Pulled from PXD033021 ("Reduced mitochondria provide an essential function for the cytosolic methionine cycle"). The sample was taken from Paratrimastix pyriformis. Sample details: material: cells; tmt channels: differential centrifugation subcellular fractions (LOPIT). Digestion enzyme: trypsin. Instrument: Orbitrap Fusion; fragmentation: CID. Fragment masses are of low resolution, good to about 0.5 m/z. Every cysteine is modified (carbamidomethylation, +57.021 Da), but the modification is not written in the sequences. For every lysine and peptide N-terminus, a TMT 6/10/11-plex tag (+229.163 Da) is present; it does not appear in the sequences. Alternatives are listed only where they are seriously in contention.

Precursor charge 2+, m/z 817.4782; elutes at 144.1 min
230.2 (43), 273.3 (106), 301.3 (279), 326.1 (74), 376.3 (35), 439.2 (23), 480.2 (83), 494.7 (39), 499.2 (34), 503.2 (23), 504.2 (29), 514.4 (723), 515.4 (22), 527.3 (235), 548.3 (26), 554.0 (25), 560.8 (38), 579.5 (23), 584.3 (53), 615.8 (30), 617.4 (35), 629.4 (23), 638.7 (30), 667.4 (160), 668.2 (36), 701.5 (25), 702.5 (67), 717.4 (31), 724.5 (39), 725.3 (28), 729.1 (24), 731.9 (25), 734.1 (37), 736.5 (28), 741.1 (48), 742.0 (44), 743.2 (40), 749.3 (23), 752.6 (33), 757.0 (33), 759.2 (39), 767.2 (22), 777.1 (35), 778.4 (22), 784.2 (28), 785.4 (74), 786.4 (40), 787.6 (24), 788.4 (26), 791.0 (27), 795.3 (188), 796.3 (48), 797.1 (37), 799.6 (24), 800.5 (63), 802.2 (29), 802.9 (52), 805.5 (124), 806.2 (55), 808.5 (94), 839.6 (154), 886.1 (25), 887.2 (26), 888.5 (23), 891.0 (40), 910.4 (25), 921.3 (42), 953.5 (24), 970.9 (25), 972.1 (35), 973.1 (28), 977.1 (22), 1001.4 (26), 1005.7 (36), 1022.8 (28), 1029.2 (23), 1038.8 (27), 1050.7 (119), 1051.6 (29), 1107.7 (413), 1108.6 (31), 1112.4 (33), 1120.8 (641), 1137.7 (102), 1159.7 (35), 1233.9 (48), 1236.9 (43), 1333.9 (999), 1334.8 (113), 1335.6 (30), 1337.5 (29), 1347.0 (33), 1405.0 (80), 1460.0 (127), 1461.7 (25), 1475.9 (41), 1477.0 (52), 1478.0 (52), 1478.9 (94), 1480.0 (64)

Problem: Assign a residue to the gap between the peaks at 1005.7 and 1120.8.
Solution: Delta = 115.1; match: aspartate (D) (residue mass 115.0).

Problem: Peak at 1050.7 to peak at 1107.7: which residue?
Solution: A residue mass of 57.0, that of glycine (G), matches the observed gap of 57.0.

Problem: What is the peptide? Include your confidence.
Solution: APEGPNPLDLLLR
ID confidence: 99%

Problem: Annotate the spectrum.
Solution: 273.3 -> a1, 301.3 -> b1, 514.4 -> y4, 515.4 -> y4 isotope, 527.3 -> b3, 584.3 -> b4, 629.4 -> y5, 667.4 -> y12++, 724.5 -> y6-H2O, 795.3 -> b6, 796.3 -> b6 isotope, 808.5 -> prec-H2O++, 839.6 -> y7, 1005.7 -> b8, 1050.7 -> y9, 1051.6 -> y9 isotope, 1107.7 -> y10, 1108.6 -> y10 isotope, 1120.8 -> b9, 1333.9 -> y12, 1334.8 -> y12 isotope, 1460.0 -> b12

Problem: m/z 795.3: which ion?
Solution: That peak, m/z 795.3, is b6: the first 6 residues (APEGPN), charge 1+.

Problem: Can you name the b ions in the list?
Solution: b1, b3, b4, b6, b8, b9 and b12.

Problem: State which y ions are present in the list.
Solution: y4, y5, y7, y9, y10 and y12.

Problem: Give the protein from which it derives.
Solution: NAD-dependent protein deacetylase sirtuin-2 (PAPYR_8209, A0ABQ8UDP1), residues 974 to 986.